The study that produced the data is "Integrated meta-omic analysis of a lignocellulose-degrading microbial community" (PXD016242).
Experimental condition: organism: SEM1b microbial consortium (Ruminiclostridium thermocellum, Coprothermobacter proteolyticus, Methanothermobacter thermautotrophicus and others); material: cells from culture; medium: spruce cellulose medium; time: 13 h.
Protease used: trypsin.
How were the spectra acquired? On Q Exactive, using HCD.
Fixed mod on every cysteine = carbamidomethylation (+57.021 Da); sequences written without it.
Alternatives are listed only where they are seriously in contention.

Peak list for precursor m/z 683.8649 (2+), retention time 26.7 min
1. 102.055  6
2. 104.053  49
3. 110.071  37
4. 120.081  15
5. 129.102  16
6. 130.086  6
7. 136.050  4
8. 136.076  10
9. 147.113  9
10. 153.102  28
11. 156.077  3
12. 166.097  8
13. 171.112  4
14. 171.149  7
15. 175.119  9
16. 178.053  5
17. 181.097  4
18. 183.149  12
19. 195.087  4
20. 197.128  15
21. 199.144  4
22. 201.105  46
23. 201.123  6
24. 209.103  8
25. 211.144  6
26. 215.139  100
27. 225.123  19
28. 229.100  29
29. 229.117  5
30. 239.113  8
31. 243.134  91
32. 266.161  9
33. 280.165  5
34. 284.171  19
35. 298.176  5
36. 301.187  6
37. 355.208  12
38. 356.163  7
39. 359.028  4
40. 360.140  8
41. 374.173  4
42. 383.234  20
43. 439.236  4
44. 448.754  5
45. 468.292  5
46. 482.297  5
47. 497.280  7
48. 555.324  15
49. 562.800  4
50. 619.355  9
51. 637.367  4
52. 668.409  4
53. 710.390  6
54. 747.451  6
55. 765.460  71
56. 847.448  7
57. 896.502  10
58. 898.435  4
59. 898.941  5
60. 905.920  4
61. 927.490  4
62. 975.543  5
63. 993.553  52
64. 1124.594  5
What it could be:
#1 ELMPMPISLAHK (confidence 99%)
Molecular formula: C61H103N15O16S2 | Precursor neutral mass: 1365.715 Da | Specificity: one end was not made by the enzyme | Residues the ladder does not order: E1-L2
Explained peaks:
1. 102.055  6 "a1"
2. 104.053  49 "immonium M"
3. 110.071  37 "immonium H"
4. 120.081  15 "none"
5. 129.102  16 "y1-18"
6. 130.086  6 "y1-17"
7. 136.050  4 "none"
8. 136.076  10 "none"
9. 147.113  9 "y1"
10. 153.102  28 "none"
11. 156.077  3 "none"
12. 166.097  8 "none"
13. 171.112  4 "none"
14. 171.149  7 "none"
15. 175.119  9 "none"
16. 178.053  5 "none"
17. 181.097  4 "none"
18. 183.149  12 "internal PI-28"
19. 195.087  4 "none"
20. 197.128  15 "none"
21. 199.144  4 "none"
22. 201.105  46 "internal MP-28"
23. 201.123  6 "internal IS"
24. 209.103  8 "internal AH"
25. 211.144  6 "internal PI"
26. 215.139  100 "a2"
27. 225.123  19 "b2-18"
28. 229.100  29 "internal MP"
29. 229.117  5 "none"
30. 239.113  8 "none"
31. 243.134  91 "b2"
32. 266.161  9 "y2-18"
33. 280.165  5 "internal PIS-18"
34. 284.171  19 "y2"
35. 298.176  5 "internal PIS"
36. 301.187  6 "none"
37. 355.208  12 "y3"
38. 356.163  7 "b3-18"
39. 359.028  4 "none"
40. 360.140  8 "internal MPM"
41. 374.173  4 "b3"
42. 383.234  20 "y7^2"
43. 439.236  4 "internal PMPI"
44. 448.754  5 "y8^2"
45. 468.292  5 "y4"
46. 482.297  5 "internal PISLA"
47. 497.280  7 "y9^2"
48. 555.324  15 "y5"
49. 562.800  4 "y10^2"
50. 619.355  9 "internal PISLAH"
51. 637.367  4 "none"
52. 668.409  4 "y6"
53. 710.390  6 "none"
54. 747.451  6 "y7-18"
55. 765.460  71 "y7"
56. 847.448  7 "none"
57. 896.502  10 "y8"
58. 898.435  4 "none"
59. 898.941  5 "none"
60. 905.920  4 "none"
61. 927.490  4 "none"
62. 975.543  5 "y9-18"
63. 993.553  52 "y9"
64. 1124.594  5 "y10"